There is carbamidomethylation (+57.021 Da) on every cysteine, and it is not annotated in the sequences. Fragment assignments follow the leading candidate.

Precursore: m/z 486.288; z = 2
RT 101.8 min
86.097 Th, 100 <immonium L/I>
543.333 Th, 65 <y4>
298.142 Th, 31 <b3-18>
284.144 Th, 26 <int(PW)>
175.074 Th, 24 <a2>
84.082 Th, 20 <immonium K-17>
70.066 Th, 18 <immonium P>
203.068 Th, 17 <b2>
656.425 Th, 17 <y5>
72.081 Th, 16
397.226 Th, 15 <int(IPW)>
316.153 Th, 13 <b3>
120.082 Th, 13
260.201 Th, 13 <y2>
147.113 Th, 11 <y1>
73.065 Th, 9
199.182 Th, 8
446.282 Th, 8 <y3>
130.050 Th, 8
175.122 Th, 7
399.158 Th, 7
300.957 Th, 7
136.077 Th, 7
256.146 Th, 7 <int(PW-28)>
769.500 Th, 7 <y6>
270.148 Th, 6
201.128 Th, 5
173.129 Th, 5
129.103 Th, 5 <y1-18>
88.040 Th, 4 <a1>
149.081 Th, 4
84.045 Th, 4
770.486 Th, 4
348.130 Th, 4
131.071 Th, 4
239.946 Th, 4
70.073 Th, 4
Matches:
1. DSLIPWIK: secure, 99%
Elemental formula: C47H74N10O12; Monoisotopic mass: 970.5488 Da; Explained intensity: 76%; Backbone bonds with an ion: 6 of 7; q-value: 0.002; Taxon: Homo sapiens; Precursor neutral mass: 970.561 Da

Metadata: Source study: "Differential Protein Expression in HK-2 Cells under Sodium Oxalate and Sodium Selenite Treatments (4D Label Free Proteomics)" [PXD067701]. The sample was sourced from Homo sapiens. Sample details: strain: HK-2; material: cells. The peptides come from proteins digested with trypsin. MS instrument: Q Exactive | fragmentation: HCD.